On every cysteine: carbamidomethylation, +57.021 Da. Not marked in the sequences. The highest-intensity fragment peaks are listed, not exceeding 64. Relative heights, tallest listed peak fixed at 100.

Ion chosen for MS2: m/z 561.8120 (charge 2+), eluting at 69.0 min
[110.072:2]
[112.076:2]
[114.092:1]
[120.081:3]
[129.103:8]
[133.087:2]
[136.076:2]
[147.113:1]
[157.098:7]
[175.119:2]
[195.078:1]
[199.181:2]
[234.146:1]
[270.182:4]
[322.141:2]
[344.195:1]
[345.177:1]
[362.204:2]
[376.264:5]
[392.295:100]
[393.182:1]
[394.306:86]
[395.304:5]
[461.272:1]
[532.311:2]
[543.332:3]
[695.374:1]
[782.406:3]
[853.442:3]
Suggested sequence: (+43.01)-LLASYAVQSK [good, 90%]
Modified residues: carbamylation on the N-terminus | Elemental formula: C50H83N13O16 | Precursor mass error: +1.2 ppm | Intensity explained: 15% | Order taken from the database: none
Explained peaks:
[110.072:2] = n/a
[112.076:2] = n/a
[114.092:1] = n/a
[120.081:3] = n/a
[129.103:8] = a1
[133.087:2] = n/a
[136.076:2] = immonium Y
[147.113:1] = y1
[157.098:7] = b1
[175.119:2] = n/a
[195.078:1] = n/a
[199.181:2] = n/a
[234.146:1] = y2
[270.182:4] = b2
[322.141:2] = n/a
[344.195:1] = y3-H2O
[345.177:1] = y3-NH3
[362.204:2] = y3
[376.264:5] = n/a
[392.295:100] = n/a
[393.182:1] = n/a
[394.306:86] = n/a
[395.304:5] = n/a
[461.272:1] = y4
[532.311:2] = y5
[543.332:3] = n/a
[695.374:1] = y6
[782.406:3] = y7
[853.442:3] = y8

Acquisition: The sample is from Homo sapiens. Recorded for this sample: material: liver tissue; method: LC-MS/MS, Q Exactive HF. Ion dissociation was performed by HCD.